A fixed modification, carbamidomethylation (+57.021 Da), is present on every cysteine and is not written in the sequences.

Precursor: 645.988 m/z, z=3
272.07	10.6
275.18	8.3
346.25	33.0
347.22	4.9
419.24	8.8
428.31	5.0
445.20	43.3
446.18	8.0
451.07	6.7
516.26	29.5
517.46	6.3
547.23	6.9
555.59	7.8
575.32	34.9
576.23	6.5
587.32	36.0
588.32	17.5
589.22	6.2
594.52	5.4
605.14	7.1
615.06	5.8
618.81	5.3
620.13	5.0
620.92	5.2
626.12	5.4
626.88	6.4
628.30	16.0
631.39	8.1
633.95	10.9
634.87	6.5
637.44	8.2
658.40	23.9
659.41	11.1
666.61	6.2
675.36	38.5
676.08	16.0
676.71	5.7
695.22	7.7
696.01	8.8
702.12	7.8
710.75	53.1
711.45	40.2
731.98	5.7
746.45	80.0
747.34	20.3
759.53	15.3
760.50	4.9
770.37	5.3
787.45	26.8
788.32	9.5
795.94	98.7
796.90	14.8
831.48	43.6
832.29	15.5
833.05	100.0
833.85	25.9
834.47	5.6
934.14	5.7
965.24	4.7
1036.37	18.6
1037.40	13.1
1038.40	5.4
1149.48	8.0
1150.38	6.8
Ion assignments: 275.18 (y2 +QK), 346.25 (y3 +A), 445.20 (y4 +V), 516.26 (y5 +A), 587.32 (y6 +A), 658.40 (y7 +A), 787.45 (y8 +E), 759.53 (y15++), 833.05 (y16++ +F), 272.07 (b3 +DGV), 419.24 (b4 +F), 547.23 (b5 +Q), 965.24 (b9), 1036.37 (b10 +A), 1149.48 (b11 +I), 575.32 (b11++), 675.36 (b13++ +EA), 710.75 (b14++ +A), 746.45 (b15++ +A), 795.94 (b16++ +V), 831.48 (b17++ +A), 428.31 (y4-NH3), 770.37 (y8-NH3), 446.18 (y4 isotope), 588.32 (y6 isotope), 659.41 (y7 isotope), 788.32 (y8 isotope), 1037.40 (b10 isotope), 1150.38 (b11 isotope)
Top hit: DGVFQTMDAAIEAAAVAQK
Estimated probability: 99%
Mods: none; Calculated mass: 1934.9408 Da; Share of listed intensity explained: 71%; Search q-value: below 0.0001; Residues the ladder does not order: D1-V3, T6-A9, Q18-K19

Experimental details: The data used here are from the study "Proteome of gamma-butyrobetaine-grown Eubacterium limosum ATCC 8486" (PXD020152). The biological material was derived from Eubacterium limosum. Conditions of this sample: strain: ATCC 8486; genome: CP019962.1; material: cells; treatment: gamma-butyrobetaine as growth substrate; dose: 50 mM; medium: defined anaerobic low salt medium. The enzyme used for digestion was trypsin. Mass spectrometer used: Orbitrap Fusion. Fragments were measured at unit resolution, so match them within 0.5 m/z.